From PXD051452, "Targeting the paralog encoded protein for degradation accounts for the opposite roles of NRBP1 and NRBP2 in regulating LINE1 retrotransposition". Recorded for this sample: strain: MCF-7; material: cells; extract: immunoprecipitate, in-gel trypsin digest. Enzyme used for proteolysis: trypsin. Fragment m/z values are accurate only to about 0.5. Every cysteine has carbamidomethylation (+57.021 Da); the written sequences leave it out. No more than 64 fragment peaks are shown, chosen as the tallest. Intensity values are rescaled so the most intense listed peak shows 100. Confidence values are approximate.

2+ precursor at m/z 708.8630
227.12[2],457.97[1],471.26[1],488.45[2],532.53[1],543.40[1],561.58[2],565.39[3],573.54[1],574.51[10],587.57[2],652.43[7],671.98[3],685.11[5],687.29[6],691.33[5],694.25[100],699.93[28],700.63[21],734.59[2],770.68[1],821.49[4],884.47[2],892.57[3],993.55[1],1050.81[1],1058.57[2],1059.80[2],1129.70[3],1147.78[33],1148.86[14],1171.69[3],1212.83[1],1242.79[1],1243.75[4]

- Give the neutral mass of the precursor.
  Taking the proton mass 1.00728 off the m/z and then multiplying by 2 gives 1415.711 Da.

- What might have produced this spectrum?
  [+26.0157]-SRPGTASSSGGSIAR
P(correct): 85%
Other possibilities: none

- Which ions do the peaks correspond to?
  1147.78 (y13), 699.93 (precursor-18^2), 1148.86 (y13 13C), 574.51 (y13^2), 652.43 (y14^2), 821.49 (y9), 1129.70 (y13-18), 1171.69 (b13), 565.39 (y13-18^2), 892.57 (y10), 1058.57 (b12)